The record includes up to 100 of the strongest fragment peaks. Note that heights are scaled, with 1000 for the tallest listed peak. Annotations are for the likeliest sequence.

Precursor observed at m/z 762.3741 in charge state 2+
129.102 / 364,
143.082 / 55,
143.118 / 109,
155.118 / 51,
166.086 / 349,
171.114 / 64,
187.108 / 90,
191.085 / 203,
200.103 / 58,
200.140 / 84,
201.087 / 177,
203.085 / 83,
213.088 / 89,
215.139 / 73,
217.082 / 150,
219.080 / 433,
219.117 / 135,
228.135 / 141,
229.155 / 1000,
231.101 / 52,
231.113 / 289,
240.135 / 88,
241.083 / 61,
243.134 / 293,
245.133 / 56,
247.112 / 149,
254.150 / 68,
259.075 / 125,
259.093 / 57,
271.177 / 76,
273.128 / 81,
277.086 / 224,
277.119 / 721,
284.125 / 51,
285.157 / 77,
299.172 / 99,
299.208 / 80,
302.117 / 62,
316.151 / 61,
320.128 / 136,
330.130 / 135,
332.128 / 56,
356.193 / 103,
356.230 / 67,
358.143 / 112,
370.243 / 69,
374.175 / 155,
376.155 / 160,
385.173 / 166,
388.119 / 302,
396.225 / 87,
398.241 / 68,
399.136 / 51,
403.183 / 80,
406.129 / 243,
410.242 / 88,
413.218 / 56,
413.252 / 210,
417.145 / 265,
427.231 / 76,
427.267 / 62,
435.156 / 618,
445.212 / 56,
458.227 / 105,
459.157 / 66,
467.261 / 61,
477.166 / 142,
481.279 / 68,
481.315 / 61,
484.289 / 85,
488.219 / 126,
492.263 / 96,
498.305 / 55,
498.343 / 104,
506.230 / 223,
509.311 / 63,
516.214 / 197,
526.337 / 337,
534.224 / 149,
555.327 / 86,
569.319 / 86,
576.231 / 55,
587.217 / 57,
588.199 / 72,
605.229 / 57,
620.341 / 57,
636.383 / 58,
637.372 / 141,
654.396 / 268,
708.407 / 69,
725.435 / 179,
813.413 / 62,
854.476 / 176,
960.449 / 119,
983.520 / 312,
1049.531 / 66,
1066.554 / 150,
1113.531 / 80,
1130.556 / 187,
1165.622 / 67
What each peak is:
  166.086 y1 +F
  171.114 b2 +GL
  299.208 b3 +K
  413.252 b4 +N
  526.337 b5 +I
  654.396 b6 +Q
  725.435 b7 +A
  854.476 b8 +E
  983.520 b9 +E
  492.263 b9²⁺
  1130.556 b10 +M[Oxidation]
  277.119 y2-H2O
  396.225 b4-NH3
  509.311 b5-NH3
  636.383 b6-H2O
  637.372 b6-NH3
  708.407 b7-NH3
  1066.554 b10-CH4SO
  1113.531 b10-NH3
  1165.622 b11-CH4SO
  143.118 a2
  498.343 a5
  330.130 AEE internal
  356.193 NIQ internal
  356.230 LKN internal
  358.143 EM[Oxidation]V-H2O internal
  376.155 EM[Oxidation]V internal
  388.119 EEM[Oxidation]-H2O internal
  406.129 EEM[Oxidation] internal
  427.231 NIQA internal
  477.166 AEEM[Oxidation] internal
  484.289 KNIQ internal
Suggested sequence: GLKNIQAEEM[Oxidation]VEF
Certainty: firm, 99%
Runners-up: none in contention
Modifications: oxidation on M10; Formula: C66H106N16O23S; Monoisotopic mass: 1522.7337 Da; Mass error: -0.1 ppm; Explained intensity: 37%; Backbone bonds with an ion: 10 of 12; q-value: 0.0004; Species: Caenorhabditis elegans; Measured neutral mass: 1522.734 Da; Order not shown by the fragments: G1-L2, V11-E12

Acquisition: Sample origin: Caenorhabditis elegans. The study asks whether the disordered C-terminal domain of the synaptonemal complex protein SYP-4 carries phosphorylation sites that regulate meiotic crossovers in C. elegans. HA-tagged SYP-4 was immunoprecipitated from meiotic nuclei of synchronised young adults (three biological replicates; two trypsin-digested, one chymotrypsin-digested) and analysed for phosphosites. There are no treatment or genotype comparisons. Experimental condition: strain: syp-4::ha(ie29); gfp::cosa-1(meIs8); genotype: HA-tagged SYP-4, GFP-tagged COSA-1; material: meiotic nuclei from germline; time: young adult (48 hours after L1); medium: peptone-enriched nematode growth medium with E. coli OP50; treatment: bait: anti-HA antibody (SYP-4::HA); extract: anti-HA immunoprecipitation, in-gel digestion. The digestion used chymotrypsin.